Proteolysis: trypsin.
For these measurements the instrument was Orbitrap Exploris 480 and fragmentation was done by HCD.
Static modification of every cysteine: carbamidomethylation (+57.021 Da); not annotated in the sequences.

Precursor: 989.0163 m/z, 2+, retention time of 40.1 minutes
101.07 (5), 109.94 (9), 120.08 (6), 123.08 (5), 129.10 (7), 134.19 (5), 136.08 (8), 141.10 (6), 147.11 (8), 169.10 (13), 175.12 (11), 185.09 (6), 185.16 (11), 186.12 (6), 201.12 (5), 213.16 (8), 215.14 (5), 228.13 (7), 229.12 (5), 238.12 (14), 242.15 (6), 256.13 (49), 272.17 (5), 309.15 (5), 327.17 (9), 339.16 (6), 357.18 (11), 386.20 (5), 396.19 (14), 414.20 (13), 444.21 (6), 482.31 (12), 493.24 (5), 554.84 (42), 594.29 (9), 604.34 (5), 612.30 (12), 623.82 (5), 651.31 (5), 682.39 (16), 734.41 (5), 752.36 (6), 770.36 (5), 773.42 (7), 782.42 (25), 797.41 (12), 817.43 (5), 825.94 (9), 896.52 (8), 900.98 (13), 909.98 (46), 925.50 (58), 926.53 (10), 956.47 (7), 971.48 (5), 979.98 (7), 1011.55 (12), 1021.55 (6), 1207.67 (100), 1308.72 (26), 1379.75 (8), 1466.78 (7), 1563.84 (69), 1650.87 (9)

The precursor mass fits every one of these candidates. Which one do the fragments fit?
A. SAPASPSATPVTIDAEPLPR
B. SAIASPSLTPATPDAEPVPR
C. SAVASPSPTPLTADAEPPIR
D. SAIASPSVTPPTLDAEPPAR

Answer: A
The matched b and y ions number 20 for A, 4 for B, 5 for C and 2 for D.

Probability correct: 99%
What each peak is: 141.10 -> int. AP-CO; 169.10 -> int. AP; 175.12 -> y(1); 185.09 -> int. SP; 201.12 -> int. VT; 215.14 -> int. TI; 228.13 -> a(3); 229.12 -> int. ID; 238.12 -> b(3)-H2O; 256.13 -> b(3); 272.17 -> y(2); 309.15 -> b(4)-H2O; 327.17 -> b(4); 357.18 -> int. PSAT; 386.20 -> a(5); 396.19 -> b(5)-H2O; 414.20 -> b(5); 482.31 -> y(4); 493.24 -> b(6)-H2O; 604.34 -> y(11)²⁺; 651.31 -> b(8)-H2O; 682.39 -> y(6); 752.36 -> b(9)-H2O; 770.36 -> b(9); 773.42 -> y(15)-H2O²⁺; 782.42 -> y(15)²⁺; 797.41 -> y(7); 817.43 -> y(16)-NH3²⁺; 825.94 -> y(16)²⁺; 900.98 -> y(18)-H2O²⁺; 909.98 -> y(18)²⁺; 1011.55 -> y(9); 1207.67 -> y(11); 1308.72 -> y(12); 1379.75 -> y(13); 1466.78 -> y(14); 1563.84 -> y(15); 1650.87 -> y(16)